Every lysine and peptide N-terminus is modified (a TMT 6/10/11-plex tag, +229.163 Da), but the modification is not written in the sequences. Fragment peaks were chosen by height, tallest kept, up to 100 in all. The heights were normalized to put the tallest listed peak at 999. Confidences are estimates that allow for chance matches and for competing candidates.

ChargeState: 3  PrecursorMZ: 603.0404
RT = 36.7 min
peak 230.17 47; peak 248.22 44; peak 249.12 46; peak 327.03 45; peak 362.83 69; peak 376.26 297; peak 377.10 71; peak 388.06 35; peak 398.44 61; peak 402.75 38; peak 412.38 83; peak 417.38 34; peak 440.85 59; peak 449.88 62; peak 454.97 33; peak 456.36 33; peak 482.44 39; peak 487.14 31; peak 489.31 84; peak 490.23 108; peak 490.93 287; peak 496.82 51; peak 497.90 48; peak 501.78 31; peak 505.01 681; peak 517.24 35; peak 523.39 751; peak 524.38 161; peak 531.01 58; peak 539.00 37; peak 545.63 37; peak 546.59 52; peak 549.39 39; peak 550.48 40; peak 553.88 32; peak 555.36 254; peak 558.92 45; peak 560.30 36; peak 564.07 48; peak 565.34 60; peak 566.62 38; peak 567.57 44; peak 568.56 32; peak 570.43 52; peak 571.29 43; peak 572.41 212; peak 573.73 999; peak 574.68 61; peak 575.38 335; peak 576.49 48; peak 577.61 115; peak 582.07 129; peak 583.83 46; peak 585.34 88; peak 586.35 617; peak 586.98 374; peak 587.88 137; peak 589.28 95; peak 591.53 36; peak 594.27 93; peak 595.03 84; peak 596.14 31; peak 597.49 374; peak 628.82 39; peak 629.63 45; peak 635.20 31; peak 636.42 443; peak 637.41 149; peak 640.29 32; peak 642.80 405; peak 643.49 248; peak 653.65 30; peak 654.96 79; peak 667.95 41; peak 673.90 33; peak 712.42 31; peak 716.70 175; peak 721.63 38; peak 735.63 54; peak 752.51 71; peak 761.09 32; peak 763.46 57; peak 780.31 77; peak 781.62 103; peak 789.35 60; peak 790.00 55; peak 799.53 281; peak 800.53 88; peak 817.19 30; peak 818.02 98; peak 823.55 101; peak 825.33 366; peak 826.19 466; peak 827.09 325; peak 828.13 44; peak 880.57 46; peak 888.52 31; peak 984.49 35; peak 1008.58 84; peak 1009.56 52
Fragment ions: y1 +K = 376.26; y2 +F = 523.39; y3 +L = 636.42; y4 +Y = 799.53; y6 +GQ = 984.49; b5 = 752.51; b6 +A = 823.55; b6²⁺ = 412.38; b7 +G = 880.57; b8 +Q = 1008.58; b8²⁺ = 505.01; b9²⁺ +Y = 586.35; b10²⁺ +L = 642.80; b11²⁺ +F = 716.70; y4-H2O = 781.62; b9-H2O²⁺ or y8²⁺ = 577.61; y1 iso1 = 377.10; y2 iso1 = 524.38; y3 iso1 = 637.41; y4 iso1 = 800.53; b8 iso1 = 1009.56
Peptide: RLPGVAGQYLFK (very high)
Modified residues: only the fixed ones | Molecular formula: C80[13C]8H141N19[15N]2O19 | Precursor mass error: +4.0 ppm | Backbone bonds with an ion: 7 of 11 | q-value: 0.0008 | Organism: Homo sapiens | Order not fixed by the main ion series: R1-V5

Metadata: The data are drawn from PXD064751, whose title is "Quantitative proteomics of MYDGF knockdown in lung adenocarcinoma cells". This sample is of Homo sapiens origin. Digestion: trypsin. Measured on Orbitrap Fusion Lumos (CID). The fragment scans are low resolution (about ±0.5 m/z).